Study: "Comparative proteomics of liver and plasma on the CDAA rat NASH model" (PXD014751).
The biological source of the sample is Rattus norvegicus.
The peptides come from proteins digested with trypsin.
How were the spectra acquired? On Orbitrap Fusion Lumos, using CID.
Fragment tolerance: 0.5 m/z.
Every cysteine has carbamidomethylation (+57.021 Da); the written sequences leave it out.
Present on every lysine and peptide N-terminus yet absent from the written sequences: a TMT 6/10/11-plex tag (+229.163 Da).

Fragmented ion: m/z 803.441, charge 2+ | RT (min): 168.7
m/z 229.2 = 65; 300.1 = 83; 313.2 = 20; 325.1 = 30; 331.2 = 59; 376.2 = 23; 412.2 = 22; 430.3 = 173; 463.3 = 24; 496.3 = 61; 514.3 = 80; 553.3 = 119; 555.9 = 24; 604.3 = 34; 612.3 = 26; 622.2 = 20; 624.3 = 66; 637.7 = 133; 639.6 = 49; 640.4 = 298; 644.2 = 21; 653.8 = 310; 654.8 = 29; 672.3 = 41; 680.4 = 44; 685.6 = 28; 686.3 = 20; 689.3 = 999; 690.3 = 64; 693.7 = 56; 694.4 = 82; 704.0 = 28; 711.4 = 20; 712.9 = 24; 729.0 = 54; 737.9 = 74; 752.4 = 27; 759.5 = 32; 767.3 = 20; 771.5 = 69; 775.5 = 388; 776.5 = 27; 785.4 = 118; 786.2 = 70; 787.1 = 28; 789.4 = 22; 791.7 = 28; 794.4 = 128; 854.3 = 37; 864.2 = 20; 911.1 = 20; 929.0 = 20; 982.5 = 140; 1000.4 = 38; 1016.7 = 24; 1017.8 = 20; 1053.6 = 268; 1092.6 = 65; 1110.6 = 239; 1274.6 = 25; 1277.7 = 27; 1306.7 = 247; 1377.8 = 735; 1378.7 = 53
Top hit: VGQPGDAGAAGPVAPL
Estimated confidence: 0.99
Modified residues: only the fixed ones | Monoisotopic mass: 1604.8725 Da | Cleavages seen: 8 of 15 | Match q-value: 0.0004 | Taxon: Rattus norvegicus | Measured neutral mass: 1604.867 Da | Cleavage: one end was not made by the enzyme | Order not shown by the fragments: G2-Q3, P4-A7, G8-A9, P12-V13, P15-L16
Annotated peaks: y(2) at 229.2, y(3) at 300.1, y(6) at 553.3, y(7) at 624.3, y(9) at 752.4, y(15) at 1277.7, b(3) at 514.3, b(7) at 854.3, b(9) at 982.5, b(10) at 1053.6, b(11) at 1110.6, b(13) at 1306.7, b(14) at 1377.8, a(5) at 640.4, parent-H2O^2 at 794.4, b(14) M+1 at 1378.7